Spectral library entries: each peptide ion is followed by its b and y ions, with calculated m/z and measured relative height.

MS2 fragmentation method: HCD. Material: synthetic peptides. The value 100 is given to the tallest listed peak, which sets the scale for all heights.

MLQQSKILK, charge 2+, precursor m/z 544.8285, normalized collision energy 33
[
147.113  83% "y1"
245.132  49% "b2"
260.197  47% "y2"
358.692  2% "b6(2+)"
373.190  27% "b3"
373.281  21% "y3"
422.766  22% "y7(2+)"
479.308  61% "y8(2+)"
501.249  10% "b4"
501.376  17% "y4"
588.281  13% "b5"
588.408  57% "y5"
716.466  76% "y6"
829.460  27% "b7"
844.525  100% "y7"
942.544  11% "b8"
957.609  31% "y8"
]

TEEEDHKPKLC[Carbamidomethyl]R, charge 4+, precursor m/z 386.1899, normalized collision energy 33
[
175.119  33% "y1"
231.098  47% "b2"
313.517  90% "y7(3+)"
335.150  39% "y2"
337.194  76% "y5(2+)"
351.859  20% "y8(3+)"
401.242  40% "y6(2+)"
448.234  70% "y3"
469.771  48% "y7(2+)"
576.329  19% "y4"
591.806  24% "y9(2+)"
673.381  100% "y5"
]

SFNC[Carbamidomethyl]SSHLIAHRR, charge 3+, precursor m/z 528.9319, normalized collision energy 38
[
175.119  37% "y1"
235.108  14% "b2"
270.162  2% "y4(2+)"
326.704  4% "y5(2+)"
331.220  2% "y2"
349.151  2% "b3"
383.246  4% "y6(2+)"
451.775  10% "y7(2+)"
468.279  4% "y3"
495.291  17% "y8(2+)"
538.807  33% "y9(2+)"
539.316  21% "y4"
618.823  46% "y10(2+)"
652.400  5% "y5"
675.844  100% "y11(2+)"
749.378  3% "y12(2+)"
765.484  4% "y6"
]

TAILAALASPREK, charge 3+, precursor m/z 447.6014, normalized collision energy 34
[
147.113  22% "y1"
173.092  55% "b2"
265.158  3% "y4(2+)"
286.176  14% "b3"
308.674  3% "y5(2+)"
344.193  9% "y6(2+)"
400.735  23% "y7(2+)"
436.253  23% "y8(2+)"
471.772  38% "y9(2+)"
528.314  30% "y10(2+)"
529.309  33% "y4"
584.856  8% "y11(2+)"
616.341  55% "y5"
687.378  100% "y6"
800.462  37% "y7"
871.500  37% "y8"
942.537  38% "y9"
1055.621  8% "y10"
]

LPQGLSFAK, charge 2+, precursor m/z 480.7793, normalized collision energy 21
[
147.113  2% "y1"
211.144  6% "b2"
218.150  1% "y2"
283.171  1% "y5(2+)"
339.203  2% "b3"
365.218  1% "y3"
375.711  5% "y7(2+)"
396.224  1% "b4"
424.237  100% "y8(2+)"
452.250  2% "y4"
509.308  1% "b5"
565.334  1% "y5"
596.340  1% "b6"
622.356  8% "y6"
743.409  1% "b7"
750.414  10% "y7"
814.446  1% "b8"
847.467  5% "y8"
]